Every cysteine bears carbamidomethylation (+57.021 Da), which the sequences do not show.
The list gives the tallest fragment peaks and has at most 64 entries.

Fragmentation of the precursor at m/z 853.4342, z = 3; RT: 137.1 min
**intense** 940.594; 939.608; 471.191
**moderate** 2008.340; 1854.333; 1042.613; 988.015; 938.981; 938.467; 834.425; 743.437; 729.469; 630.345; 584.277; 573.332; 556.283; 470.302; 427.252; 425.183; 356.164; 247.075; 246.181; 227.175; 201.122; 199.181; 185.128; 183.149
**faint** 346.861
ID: [Gln->pyro-Glu]-QLMDIVTASSNNMQPEKLDTLVK, strong
Modifications: cyclisation to pyroglutamate on the N-terminus; Elemental formula: C109H184N28O38S2; Precursor mass error: +1.6 ppm; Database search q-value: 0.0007; Source protein: Eukaryotic translation initiation factor 3 subunit F (eif-3.F, Q18967); Location: 243-265; Protein's organism: Caenorhabditis elegans; Stretches of unproven order: Q1-M3, T7-Q14, P15-L21, V22-K23
Interpreted peaks: 246.181: y2 | 356.164: b3 | 471.191: b4 | 556.283: a5 | 584.277: b5 | 938.467: y17++ | 988.015: y18++ | 1042.613: y9

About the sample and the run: The sample derives from Caenorhabditis elegans. Recorded for this sample: material: whole animals, neuronal proteins labelled by TurboID; genotype: pkc-1(nj3) loss of function; pan-neuronal TurboID; time: young adult; extract: streptavidin-enriched proteins, total peptides. The proteins had been digested by trypsin. MS/MS on Q Exactive HF, fragmentation by HCD.